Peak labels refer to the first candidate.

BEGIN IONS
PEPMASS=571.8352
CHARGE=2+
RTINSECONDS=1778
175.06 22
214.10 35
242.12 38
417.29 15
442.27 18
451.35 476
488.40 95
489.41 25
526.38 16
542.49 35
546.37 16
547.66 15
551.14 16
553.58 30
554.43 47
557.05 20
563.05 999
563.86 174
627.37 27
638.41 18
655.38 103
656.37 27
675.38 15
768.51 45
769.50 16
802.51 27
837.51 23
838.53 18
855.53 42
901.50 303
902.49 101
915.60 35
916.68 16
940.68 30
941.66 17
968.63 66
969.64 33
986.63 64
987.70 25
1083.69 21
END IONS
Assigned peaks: -
Match: unassigned

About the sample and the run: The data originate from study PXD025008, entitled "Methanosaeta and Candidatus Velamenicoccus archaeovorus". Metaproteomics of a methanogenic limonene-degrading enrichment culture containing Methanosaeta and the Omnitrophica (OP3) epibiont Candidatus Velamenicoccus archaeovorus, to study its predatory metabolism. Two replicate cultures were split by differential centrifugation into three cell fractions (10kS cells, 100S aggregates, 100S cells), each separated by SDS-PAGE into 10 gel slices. Proteins were digested with trypsin. The fragmentation method was CID, and the measurements were made on LTQ Orbitrap Velos. Expect fragment mass errors of up to 0.5 m/z.